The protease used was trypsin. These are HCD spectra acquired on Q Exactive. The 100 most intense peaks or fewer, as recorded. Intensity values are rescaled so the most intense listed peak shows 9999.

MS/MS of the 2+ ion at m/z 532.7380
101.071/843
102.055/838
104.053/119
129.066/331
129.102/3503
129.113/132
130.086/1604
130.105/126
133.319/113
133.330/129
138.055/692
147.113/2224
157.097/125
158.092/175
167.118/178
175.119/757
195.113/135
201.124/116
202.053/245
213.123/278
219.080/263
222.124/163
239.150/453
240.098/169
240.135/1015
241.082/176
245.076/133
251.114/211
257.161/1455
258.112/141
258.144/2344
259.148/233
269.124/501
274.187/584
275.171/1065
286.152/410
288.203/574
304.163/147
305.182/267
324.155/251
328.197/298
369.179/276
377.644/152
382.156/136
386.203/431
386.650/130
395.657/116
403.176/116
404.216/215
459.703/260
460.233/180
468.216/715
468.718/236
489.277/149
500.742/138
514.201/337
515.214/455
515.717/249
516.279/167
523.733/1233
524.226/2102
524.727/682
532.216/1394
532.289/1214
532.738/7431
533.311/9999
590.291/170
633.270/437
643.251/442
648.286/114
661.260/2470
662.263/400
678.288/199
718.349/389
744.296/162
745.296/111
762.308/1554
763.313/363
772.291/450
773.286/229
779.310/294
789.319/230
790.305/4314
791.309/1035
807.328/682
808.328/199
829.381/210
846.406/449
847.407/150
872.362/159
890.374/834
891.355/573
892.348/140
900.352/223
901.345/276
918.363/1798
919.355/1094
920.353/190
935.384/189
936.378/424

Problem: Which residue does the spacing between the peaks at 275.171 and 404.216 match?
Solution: The residue matching the gap of 129.045 is glutamate (E), residue mass 129.043.

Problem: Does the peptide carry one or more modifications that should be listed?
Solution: No, none to report.

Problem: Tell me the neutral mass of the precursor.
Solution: 1063.461 Da [(m/z − 1.00728) × 2].

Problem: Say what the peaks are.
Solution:
- 147.113: y1 +K
- 275.171: y2 +Q
- 404.216: y3 +E
- 648.286: y5 +DE
- 468.216: y7++ +RM
- 286.152: b2 +ER
- 661.260: b5 +MDE
- 790.305: b6 +E
- 395.657: b6++
- 918.363: b7 +Q
- 129.102: y1-H2O
- 130.086: y1-NH3
- 257.161: y2-H2O
- 258.144: y2-NH3
- 386.203: y3-H2O
- 459.703: y7-NH3++
- 269.124: b2-NH3
- 643.251: b5-H2O
- 772.291: b6-H2O
- 386.650: b6-H2O++
- 900.352: b7-H2O
- 901.345: b7-NH3
- 102.055: a1
- 633.270: a5
- 762.308: a6
- 890.374: a7
- 523.733: prec-H2O++
- 524.226: prec-NH3++
- 532.738: prec++
- 245.076: internal-DE
- 403.176: internal-RMD
- 532.216: internal-RMDE
- 101.071: imm Q
- 104.053: imm M
- 129.113: imm R
- 130.105: y1-H2O 13C
- 259.148: y2-NH3 13C
- 468.718: y7++ 13C
- 524.727: prec-NH3++ 13C
- 662.263: b5 13C
- 763.313: a6 13C
- 791.309: b6 13C

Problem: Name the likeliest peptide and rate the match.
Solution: ERMDEEQK (firm)

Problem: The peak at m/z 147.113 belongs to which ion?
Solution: m/z 147.113, ion y1, the last residue (K), charge 1+.

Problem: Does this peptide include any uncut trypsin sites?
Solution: Cleavage did not occur after R2; the total is 1.

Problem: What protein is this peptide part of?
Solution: Secretogranin-2 (SCG2, P13521, Homo sapiens), residues 217 to 224.